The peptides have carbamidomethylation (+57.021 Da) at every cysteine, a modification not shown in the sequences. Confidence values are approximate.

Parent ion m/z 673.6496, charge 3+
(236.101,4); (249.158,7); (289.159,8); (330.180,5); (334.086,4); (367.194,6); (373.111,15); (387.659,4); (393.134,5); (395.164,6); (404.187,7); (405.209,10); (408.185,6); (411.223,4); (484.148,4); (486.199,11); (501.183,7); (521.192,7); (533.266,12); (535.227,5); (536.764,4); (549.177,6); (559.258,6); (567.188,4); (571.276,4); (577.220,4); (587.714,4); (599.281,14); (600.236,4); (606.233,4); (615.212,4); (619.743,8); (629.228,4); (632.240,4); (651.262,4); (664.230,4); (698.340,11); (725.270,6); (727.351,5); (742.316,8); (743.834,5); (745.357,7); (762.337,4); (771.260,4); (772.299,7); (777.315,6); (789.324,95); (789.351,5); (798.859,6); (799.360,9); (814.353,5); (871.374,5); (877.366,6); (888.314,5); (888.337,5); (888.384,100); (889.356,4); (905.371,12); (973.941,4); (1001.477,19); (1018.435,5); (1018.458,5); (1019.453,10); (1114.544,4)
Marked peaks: 888.384 -> y8, 789.324 -> y7, 1001.477 -> y9, 373.111 -> int PDC, 599.281 -> int PDCLL, 533.266 -> b4, 905.371 -> b7, 486.199 -> int PDCL, 405.209 -> b3, 799.360 -> y14-NH3 2+, 289.159 -> y2, 772.299 -> y7-NH3, 404.187 -> y3, 249.158 -> a2, 395.164 -> y7 2+, 798.859 -> y14-H2O 2+, 743.834 -> y13 2+, 535.227 -> y4, 888.337 -> b7-NH3, 1018.458 -> b8, 871.374 -> y8-NH3, 1114.544 -> y10, 632.240 -> y5-NH3
Interpretation: YLQQPDCLLVGT(-18.01)NMDNR
Certainty: probable
Modifications: dehydration on T12 | Theoretical neutral mass: 2017.9350 Da | Precursor error: -4.0 ppm | Matched intensity: 63% | Bond coverage: 9 of 16 | Stretches of unproven order: Y1-Q3, P5-C7, G11-N13, N16-R17

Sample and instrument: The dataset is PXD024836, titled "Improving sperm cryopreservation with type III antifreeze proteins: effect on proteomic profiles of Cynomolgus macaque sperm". Sample conditions: organism: Macaca fascicularis; material: sperm. Cleaved with trypsin. Instrument: timsTOF Pro.